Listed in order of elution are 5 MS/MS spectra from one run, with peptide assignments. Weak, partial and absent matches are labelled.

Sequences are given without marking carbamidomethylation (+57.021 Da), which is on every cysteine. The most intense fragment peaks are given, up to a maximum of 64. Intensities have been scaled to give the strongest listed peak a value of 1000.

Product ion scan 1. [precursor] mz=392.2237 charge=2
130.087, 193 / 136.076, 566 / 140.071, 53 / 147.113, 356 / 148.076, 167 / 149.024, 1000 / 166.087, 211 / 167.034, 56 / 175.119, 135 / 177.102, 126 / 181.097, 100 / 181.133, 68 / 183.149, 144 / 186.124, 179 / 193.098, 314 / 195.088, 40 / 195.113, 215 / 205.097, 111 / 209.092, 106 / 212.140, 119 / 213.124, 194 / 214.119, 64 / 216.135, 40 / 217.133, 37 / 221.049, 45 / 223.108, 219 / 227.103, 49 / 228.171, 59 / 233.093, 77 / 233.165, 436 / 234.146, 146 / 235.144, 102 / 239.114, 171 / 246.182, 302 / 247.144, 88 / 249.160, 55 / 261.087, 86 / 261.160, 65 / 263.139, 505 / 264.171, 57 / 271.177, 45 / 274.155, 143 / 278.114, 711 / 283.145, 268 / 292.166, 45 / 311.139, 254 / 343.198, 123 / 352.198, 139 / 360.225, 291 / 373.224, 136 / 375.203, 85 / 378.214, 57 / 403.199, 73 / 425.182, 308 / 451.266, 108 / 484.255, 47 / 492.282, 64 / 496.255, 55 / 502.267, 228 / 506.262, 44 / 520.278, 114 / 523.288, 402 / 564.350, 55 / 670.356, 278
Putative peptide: unassigned

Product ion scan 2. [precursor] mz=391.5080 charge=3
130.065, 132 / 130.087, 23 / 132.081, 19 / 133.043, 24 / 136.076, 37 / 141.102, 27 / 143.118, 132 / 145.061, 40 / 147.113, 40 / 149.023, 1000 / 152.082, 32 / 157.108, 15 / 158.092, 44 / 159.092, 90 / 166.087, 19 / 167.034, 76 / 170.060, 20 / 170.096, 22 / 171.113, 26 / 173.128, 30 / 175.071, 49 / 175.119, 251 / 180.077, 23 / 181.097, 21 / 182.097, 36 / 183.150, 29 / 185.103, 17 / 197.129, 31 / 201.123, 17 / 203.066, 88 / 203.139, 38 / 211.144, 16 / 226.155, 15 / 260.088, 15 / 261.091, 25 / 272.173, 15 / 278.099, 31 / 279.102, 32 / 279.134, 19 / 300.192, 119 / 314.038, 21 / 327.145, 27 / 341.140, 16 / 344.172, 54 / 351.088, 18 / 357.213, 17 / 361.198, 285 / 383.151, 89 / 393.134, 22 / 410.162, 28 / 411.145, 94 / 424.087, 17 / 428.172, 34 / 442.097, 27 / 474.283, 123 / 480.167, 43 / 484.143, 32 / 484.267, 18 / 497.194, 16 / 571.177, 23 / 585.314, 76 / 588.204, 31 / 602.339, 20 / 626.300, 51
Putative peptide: unassigned

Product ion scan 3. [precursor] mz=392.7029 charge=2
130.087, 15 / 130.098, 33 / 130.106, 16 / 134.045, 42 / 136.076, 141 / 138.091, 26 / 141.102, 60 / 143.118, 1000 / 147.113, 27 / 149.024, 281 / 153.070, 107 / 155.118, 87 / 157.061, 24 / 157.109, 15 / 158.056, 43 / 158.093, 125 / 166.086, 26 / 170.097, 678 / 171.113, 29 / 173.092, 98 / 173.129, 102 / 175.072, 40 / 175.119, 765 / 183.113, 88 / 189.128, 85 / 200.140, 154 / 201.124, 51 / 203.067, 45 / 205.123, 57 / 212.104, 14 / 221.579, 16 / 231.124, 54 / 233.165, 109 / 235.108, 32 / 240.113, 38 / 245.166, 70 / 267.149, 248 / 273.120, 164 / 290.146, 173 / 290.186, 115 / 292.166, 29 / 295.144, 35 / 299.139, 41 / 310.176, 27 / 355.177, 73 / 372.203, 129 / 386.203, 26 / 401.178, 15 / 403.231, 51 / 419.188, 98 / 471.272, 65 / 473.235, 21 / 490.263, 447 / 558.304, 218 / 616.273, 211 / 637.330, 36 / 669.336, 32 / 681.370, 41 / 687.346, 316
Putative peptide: no reliable match

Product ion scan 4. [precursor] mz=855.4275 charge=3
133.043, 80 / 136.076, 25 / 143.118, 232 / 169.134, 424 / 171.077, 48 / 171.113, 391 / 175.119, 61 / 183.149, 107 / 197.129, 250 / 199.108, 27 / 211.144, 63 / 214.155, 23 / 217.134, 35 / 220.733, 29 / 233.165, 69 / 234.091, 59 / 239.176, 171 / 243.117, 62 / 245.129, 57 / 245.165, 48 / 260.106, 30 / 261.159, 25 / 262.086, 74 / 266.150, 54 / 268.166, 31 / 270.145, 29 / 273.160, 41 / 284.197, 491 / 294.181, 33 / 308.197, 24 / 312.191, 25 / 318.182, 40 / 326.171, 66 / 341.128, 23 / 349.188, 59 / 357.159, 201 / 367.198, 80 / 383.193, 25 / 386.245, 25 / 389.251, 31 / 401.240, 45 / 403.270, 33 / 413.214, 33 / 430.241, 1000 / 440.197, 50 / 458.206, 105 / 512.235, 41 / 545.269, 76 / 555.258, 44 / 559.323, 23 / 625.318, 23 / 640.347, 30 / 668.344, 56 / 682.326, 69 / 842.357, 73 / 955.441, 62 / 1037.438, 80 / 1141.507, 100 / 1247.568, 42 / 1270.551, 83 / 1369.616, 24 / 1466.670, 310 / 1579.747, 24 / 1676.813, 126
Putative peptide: not identified

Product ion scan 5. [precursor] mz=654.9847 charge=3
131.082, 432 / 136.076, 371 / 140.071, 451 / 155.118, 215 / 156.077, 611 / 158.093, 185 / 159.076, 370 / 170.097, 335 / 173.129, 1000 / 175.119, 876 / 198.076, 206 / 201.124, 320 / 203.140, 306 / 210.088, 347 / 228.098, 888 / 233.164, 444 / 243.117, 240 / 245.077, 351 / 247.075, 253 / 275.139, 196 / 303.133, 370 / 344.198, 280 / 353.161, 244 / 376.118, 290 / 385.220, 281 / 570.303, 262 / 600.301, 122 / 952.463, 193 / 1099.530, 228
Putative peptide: no confident match

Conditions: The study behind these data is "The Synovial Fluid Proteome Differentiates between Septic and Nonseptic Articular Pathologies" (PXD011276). Organism of origin: Equus caballus. The study profiles the equine synovial fluid proteome to find protein markers that separate septic from non-septic joint disease, and osteoarthritis from osteochondrosis. Synovial fluid from clinically diagnosed horses and from healthy abattoir joints was compared by label-free quantitative proteomics. The runs here cover the healthy, osteoarthritis and osteochondrosis groups. Experimental condition: material: synovial fluid; health: osteochondrosis; extract: ProteoMiner low-abundance protein enrichment, on-bead tryptic digest. Digestion was done with trypsin. Instrument for these spectra: Q Exactive.